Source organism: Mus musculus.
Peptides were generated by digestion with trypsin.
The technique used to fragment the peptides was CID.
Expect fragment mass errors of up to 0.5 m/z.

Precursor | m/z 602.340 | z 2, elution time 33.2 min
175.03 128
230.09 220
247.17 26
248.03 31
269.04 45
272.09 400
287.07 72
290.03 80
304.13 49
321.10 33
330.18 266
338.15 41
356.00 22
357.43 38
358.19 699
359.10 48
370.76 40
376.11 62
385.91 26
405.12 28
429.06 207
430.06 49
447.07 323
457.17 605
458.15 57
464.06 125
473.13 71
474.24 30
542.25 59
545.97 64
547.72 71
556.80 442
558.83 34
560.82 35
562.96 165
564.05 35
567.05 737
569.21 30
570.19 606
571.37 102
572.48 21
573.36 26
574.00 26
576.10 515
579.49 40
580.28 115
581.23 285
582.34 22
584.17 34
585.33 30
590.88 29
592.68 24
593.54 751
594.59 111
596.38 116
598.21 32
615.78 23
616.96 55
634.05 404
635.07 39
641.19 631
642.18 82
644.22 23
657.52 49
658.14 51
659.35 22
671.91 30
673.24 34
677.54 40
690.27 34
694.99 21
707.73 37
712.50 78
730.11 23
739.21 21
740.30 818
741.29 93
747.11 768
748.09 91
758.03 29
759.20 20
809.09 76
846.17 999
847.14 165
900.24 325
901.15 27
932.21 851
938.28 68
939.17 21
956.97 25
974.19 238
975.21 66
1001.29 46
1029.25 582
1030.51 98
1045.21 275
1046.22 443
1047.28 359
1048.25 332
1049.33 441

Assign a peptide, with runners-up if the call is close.
[TMT6plex]-QVIAVC[Carbamidomethyl]ER (very high)

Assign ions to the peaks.
175.03 y1; 304.13 y2; 330.18 a1; 358.19 b1; 359.10 b1 isotope; 429.06 a2; 457.17 b2; 458.15 b2 isotope; 464.06 y3; 542.25 a3; 545.97 y4-NH3; 562.96 y4; 564.05 y4 isotope; 570.19 b3; 571.37 b3 isotope; 593.54 p-H2O(2+); 634.05 y5; 635.07 y5 isotope; 641.19 b4; 642.18 b4 isotope; 730.11 y6-NH3; 740.30 b5; 741.29 b5 isotope; 747.11 y6; 748.09 y6 isotope; 846.17 y7; 847.14 y7 isotope; 900.24 b6; 901.15 b6 isotope; 1029.25 b7

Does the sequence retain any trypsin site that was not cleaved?
None were missed.